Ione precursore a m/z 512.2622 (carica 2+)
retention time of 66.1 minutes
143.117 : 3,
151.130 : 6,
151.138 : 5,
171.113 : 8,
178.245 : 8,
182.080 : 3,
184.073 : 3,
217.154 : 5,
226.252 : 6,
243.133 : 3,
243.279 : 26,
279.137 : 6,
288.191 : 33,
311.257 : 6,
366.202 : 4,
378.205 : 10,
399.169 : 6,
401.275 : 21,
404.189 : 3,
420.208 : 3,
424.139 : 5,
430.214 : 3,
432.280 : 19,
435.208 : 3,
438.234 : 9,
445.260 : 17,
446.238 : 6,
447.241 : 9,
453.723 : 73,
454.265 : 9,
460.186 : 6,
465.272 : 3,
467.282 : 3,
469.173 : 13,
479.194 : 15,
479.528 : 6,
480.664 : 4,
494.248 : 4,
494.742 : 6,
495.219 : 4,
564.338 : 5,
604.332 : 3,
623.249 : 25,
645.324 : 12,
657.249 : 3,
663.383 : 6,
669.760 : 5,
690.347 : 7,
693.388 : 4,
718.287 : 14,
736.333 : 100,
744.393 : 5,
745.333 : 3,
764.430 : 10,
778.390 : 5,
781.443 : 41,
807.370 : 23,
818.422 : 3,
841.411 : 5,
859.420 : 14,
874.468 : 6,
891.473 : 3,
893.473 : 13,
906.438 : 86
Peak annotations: 217.154 is y2; 288.191 is y3; 401.275 is y4; 460.186 is b4; 564.338 is y5; 623.249 is b5; 693.388 is y6; 736.333 is b6; 807.370 is b7; 906.438 is b8
Call: AMQEYIAVV
Certainty: 0.99
Other possibilities: none
Modifications: none
Elemental formula: C46H74N10O14S
Error: -0.8 ppm
Bonds covered: 6 of 8
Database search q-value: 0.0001
Source protein: Acyl-CoA-binding domain-containing protein 6 (ACBD6, Q9BR61)
Position in protein: 110-118

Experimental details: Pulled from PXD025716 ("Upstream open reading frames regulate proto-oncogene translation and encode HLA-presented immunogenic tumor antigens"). The sample is from Homo sapiens. Sample conditions: material: CD34-enriched hematopoietic progenitor cells from mobilized blood; clinical group: benign (no hematological malignancy); extract: HLA class I peptides (W6/32 immunoaffinity); method: nano-LC-MS/MS, Orbitrap Fusion Lumos, CID, positive. Digestion: none; peptides measured without protease treatment. Fragmentation = CID.